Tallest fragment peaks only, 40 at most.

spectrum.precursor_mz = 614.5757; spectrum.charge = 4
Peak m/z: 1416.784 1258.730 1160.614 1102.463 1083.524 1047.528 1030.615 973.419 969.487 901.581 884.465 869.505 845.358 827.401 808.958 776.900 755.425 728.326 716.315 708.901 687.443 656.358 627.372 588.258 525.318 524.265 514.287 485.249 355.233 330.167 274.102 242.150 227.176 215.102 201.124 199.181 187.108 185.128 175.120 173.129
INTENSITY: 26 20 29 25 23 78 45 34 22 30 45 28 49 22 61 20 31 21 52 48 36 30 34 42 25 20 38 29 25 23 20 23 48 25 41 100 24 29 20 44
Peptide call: VDAYHLQLQNLLYEVMHLQK (90%)
Error: +0.3 ppm
Backbone bonds with an ion: 8 of 19
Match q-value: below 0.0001
Organism: Mus musculus
Peak annotations:
187.108,a2
215.102,b2
355.233,int(LQL)
485.249,int(AYHL)
524.265,y8^2+
525.318,y4
656.358,y5
755.425,y6
827.401,b7
884.465,y7
1047.528,y8
1160.614,y9
Likely co-fragmented peptide: ILSISADIETIGEILKK, charge 3, m/z 615.03; its peaks: b2 227.176, y6 687.443, y9 1030.615, y11 1258.730, y13 1416.784

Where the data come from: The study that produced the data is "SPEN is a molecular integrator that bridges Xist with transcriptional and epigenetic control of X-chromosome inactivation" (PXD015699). The sample was prepared from Mus musculus. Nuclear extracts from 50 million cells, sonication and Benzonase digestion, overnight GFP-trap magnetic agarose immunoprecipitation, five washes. The sample: material: nuclear extract; extract: GFP-trap immunoprecipitate. The digesting enzyme was trypsin. MS2 spectra: HCD, acquired on Q Exactive HF-X.